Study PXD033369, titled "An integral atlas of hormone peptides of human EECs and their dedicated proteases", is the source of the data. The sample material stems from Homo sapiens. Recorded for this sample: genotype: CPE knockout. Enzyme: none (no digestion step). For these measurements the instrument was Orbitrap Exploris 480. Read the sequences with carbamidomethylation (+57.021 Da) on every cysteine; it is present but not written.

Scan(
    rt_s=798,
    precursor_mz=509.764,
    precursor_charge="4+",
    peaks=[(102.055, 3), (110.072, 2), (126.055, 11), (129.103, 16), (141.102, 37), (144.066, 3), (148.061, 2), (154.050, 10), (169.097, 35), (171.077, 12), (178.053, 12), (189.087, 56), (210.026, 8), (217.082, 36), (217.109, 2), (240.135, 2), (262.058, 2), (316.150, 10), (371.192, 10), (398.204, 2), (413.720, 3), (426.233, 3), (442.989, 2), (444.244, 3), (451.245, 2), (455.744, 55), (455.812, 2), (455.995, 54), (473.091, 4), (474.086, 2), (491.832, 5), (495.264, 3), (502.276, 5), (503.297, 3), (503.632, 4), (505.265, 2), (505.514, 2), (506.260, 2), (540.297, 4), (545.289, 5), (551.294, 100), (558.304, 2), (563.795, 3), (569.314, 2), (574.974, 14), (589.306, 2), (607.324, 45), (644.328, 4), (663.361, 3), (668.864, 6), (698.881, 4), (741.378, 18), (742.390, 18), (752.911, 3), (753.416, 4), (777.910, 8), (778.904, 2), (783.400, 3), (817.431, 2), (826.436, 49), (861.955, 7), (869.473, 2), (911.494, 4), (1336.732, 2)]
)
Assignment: SEPAPASAAKQEKPAEKPAE (confidence 0.99)
Modified residues: none; Formula: C87H142N24O32; Calculated mass: 2035.0222 Da; Bond coverage: 14 of 19; Protein: UV excision repair protein RAD23 homolog B (RAD23B, P54727); Species: Homo sapiens
Ion assignments:
  551.294 y16 3+
  189.087 a2
  455.744 y18 4+
  455.995 y18 4+ iso1
  826.436 y16 2+
  607.324 y18 3+
  141.102 int PA-CO
  217.082 b2
  169.097 int PA
  742.390 y14 2+
  741.378 y7
  574.974 y17 3+
  371.192 y7 2+
  316.150 y3
  777.910 y15 2+
  861.955 y17 2+
  698.881 y13 2+
  644.328 y6
  102.055 immonium E
  426.233 y4-H2O
  495.264 y14 3+
  563.795 y10 2+
  663.361 y12 2+
  444.244 y4
  505.265 precursor-H2O 4+
  148.061 y1
  817.431 y16-H2O 2+
  398.204 int PASAA
  240.135 int APA
  869.473 y8
  505.514 precursor-H2O 4+ iso1